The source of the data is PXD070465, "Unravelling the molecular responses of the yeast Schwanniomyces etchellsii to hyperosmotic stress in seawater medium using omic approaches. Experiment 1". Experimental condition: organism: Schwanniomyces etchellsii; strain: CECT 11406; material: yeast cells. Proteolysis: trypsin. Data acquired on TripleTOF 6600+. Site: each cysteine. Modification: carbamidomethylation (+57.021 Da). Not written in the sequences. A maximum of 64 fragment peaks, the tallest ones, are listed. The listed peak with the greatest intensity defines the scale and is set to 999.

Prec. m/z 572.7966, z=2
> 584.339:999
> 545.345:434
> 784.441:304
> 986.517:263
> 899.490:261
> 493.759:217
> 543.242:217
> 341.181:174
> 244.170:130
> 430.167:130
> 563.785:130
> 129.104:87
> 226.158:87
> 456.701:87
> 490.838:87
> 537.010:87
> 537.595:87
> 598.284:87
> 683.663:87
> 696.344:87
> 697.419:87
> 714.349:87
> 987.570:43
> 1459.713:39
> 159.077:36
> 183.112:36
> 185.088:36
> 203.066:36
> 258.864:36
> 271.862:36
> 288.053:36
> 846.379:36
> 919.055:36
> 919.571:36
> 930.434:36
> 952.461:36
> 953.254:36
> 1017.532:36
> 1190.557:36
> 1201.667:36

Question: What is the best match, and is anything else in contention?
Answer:
1. SASDSIPDKPK (99%)

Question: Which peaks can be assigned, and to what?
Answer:
| m/z | ion |
|---|---|
| 244.170 | y2 |
| 584.339 | y5 |
| 697.419 | y6 |
| 784.441 | y7 |
| 899.490 | y8 |
| 986.517 | y9 |
| 493.759 | y9 2+ |
| 159.077 | b2 |
| 543.242 | b6-H2O |
| 563.785 | precursor-H2O 2+ |
| 203.066 | int. SD |
| 341.181 | int. PDK |